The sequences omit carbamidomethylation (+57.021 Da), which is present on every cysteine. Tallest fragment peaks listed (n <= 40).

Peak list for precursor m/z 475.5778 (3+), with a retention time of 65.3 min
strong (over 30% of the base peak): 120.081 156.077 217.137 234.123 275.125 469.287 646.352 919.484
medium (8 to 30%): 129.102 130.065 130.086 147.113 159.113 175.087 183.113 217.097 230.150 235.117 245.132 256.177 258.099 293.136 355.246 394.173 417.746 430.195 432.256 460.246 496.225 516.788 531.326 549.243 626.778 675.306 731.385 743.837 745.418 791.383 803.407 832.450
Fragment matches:
- y1, 147.113
- y3, 432.256
- y4, 531.326
- y5, 646.352
- y6, 745.418
- y7, 832.450
- y8, 919.484
- y8++, 460.246
- y9++, 516.788
- y1-H2O, 129.102
- y1-NH3, 130.086
- a2, 234.123
- ML-CO internal, 217.137
- ML internal, 245.132
- imm F, 120.081
Peptide call: NFMLSSVDVERK
Confidence in the match: secure, 99%
Not ruled out: none found
Mods: none; Chemical formula: C61H101N17O20S; Calculated mass: 1423.7129 Da; Precursor mass error: -1.0 ppm; Cleavages seen: 8 of 11; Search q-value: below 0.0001; Protein match: Formin-binding protein 1-like isoform X1 (LOC113492563, A0A7E5VC50); Organism: Trichoplusia ni; Neutral mass: 1423.712 Da

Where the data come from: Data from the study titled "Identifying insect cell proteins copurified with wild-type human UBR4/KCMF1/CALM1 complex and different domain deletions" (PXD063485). Source organism: Trichoplusia ni. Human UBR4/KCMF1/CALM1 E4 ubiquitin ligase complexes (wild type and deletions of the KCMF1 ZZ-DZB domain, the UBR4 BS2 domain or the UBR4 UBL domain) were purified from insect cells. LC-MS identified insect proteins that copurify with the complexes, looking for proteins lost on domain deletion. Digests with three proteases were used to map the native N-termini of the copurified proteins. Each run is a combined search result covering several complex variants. Sample details: strain: High Five cells; material: purified recombinant human UBR4/KCMF1/CALM1 complex with copurified insect proteins; extract: HisTrap affinity and size-exclusion purification. The digesting enzyme was trypsin. How were the spectra acquired? On Orbitrap Exploris 480, using HCD.